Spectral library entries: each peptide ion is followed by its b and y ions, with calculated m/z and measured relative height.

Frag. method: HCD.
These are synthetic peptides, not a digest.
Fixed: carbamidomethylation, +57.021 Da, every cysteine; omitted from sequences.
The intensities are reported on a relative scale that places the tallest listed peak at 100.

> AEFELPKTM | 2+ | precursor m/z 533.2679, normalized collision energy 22
Peak: 150.0583, Intensity: 9 <y1>
Peak: 201.0870, Intensity: 68 <b2>
Peak: 251.1060, Intensity: 9 <y2>
Peak: 348.1554, Intensity: 19 <b3>
Peak: 379.2010, Intensity: 5 <y3>
Peak: 433.2280, Intensity: 90 <y7(2+)>
Peak: 458.7424, Intensity: 2 <b8(2+)>
Peak: 476.2537, Intensity: 100 <y4>
Peak: 477.1980, Intensity: 24 <b4>
Peak: 497.7493, Intensity: 4 <y8(2+)>
Peak: 589.3378, Intensity: 42 <y5>
Peak: 590.2820, Intensity: 23 <b5>
Peak: 687.3348, Intensity: 2 <b6>
Peak: 718.3804, Intensity: 31 <y6>
Peak: 815.4298, Intensity: 2 <b7>
Peak: 865.4488, Intensity: 62 <y7>
Peak: 916.4775, Intensity: 7 <b8>

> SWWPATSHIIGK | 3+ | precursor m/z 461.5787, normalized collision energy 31
Peak: 147.1128, Intensity: 12 <y1>
Peak: 204.1343, Intensity: 46 <y2>
Peak: 274.1186, Intensity: 77 <b2>
Peak: 317.2183, Intensity: 22 <y3>
Peak: 327.7003, Intensity: 2 <y6(2+)>
Peak: 378.2242, Intensity: 5 <y7(2+)>
Peak: 413.7427, Intensity: 7 <y8(2+)>
Peak: 430.3024, Intensity: 9 <y4>
Peak: 460.1979, Intensity: 2 <b3>
Peak: 462.2691, Intensity: 100 <y9(2+)>
Peak: 555.3087, Intensity: 12 <y10(2+)>
Peak: 567.3613, Intensity: 8 <y5>
Peak: 654.3933, Intensity: 11 <y6>
Peak: 755.4410, Intensity: 34 <y7>
Peak: 826.4781, Intensity: 29 <y8>
Peak: 923.5309, Intensity: 22 <y9>

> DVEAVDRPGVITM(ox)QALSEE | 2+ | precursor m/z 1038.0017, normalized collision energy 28
Peak: 148.0604, Intensity: 18 <y1>
Peak: 215.1026, Intensity: 28 <b2>
Peak: 277.1030, Intensity: 20 <y2>
Peak: 344.1452, Intensity: 37 <b3>
Peak: 364.1351, Intensity: 39 <y3>
Peak: 415.1823, Intensity: 56 <b4>
Peak: 477.2191, Intensity: 25 <y4>
Peak: 514.2507, Intensity: 20 <b5>
Peak: 548.2562, Intensity: 12 <y5>
Peak: 626.8303, Intensity: 5 <b12(2+)>
Peak: 629.2777, Intensity: 5 <b6>
Peak: 676.3148, Intensity: 13 <y6>
Peak: 764.3772, Intensity: 23 <b14(2+)>
Peak: 785.3788, Intensity: 100 <b7>
Peak: 799.8958, Intensity: 93 <b15(2+)>
Peak: 856.4378, Intensity: 23 <b16(2+)>
Peak: 882.4316, Intensity: 7 <b8>
Peak: 899.9538, Intensity: 16 <b17(2+)>
Peak: 924.3979, Intensity: 10 <y8>
Peak: 939.4531, Intensity: 7 <b9>
Peak: 964.4751, Intensity: 12 <b18(2+)>
Peak: 1151.6055, Intensity: 68 <b11>
Peak: 1252.6532, Intensity: 15 <b12>
Peak: 1290.6246, Intensity: 16 <y12>
Peak: 1399.6886, Intensity: 12 <b13>

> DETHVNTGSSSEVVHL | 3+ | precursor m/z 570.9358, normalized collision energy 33
Peak: 132.1019, Intensity: 26 <y1>
Peak: 245.0768, Intensity: 20 <b2>
Peak: 269.1608, Intensity: 100 <y2>
Peak: 342.1898, Intensity: 2 <y6(2+)>
Peak: 346.1245, Intensity: 1 <b3>
Peak: 348.6510, Intensity: 5 <b6(2+)>
Peak: 368.2292, Intensity: 28 <y3>
Peak: 385.7058, Intensity: 2 <y7(2+)>
Peak: 399.1748, Intensity: 8 <b7(2+)>
Peak: 427.6856, Intensity: 4 <b8(2+)>
Peak: 467.2976, Intensity: 23 <y4>
Peak: 471.2016, Intensity: 2 <b9(2+)>
Peak: 483.1834, Intensity: 21 <b4>
Peak: 508.2564, Intensity: 2 <y10(2+)>
Peak: 582.2518, Intensity: 20 <b5>
Peak: 596.3402, Intensity: 19 <y5>
Peak: 683.3723, Intensity: 23 <y6>
Peak: 696.2947, Intensity: 16 <b6>
Peak: 770.4043, Intensity: 12 <y7>
Peak: 797.3424, Intensity: 4 <b7>
Peak: 854.3639, Intensity: 7 <b8>
Peak: 857.4363, Intensity: 6 <y8>
Peak: 914.4578, Intensity: 3 <y9>
Peak: 941.3959, Intensity: 3 <b9>

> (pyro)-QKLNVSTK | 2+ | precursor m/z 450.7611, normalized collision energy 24
Peak: 147.1128, Intensity: 34 <y1>
Peak: 240.1343, Intensity: 90 <b2>
Peak: 248.1605, Intensity: 25 <y2>
Peak: 331.1976, Intensity: 3 <y6(2+)>
Peak: 335.1925, Intensity: 100 <y3>
Peak: 353.2183, Intensity: 47 <b3>
Peak: 395.2451, Intensity: 4 <y7(2+)>
Peak: 434.2609, Intensity: 41 <y4>
Peak: 467.2613, Intensity: 19 <b4>
Peak: 548.3038, Intensity: 52 <y5>
Peak: 566.3297, Intensity: 19 <b5>
Peak: 653.3617, Intensity: 4 <b6>
Peak: 661.3879, Intensity: 50 <y6>
Peak: 754.4094, Intensity: 4 <b7>

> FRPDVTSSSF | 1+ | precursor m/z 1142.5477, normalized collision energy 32
Peak: 304.1768, Intensity: 33 <b2>
Peak: 516.2565, Intensity: 100 <b4>
Peak: 615.3250, Intensity: 21 <b5>
Peak: 716.3726, Intensity: 8 <b6>
Peak: 839.3781, Intensity: 26 <y8>
Peak: 890.4366, Intensity: 6 <b8>
Peak: 977.4687, Intensity: 12 <b9>
Peak: 995.4792, Intensity: 85 <y9>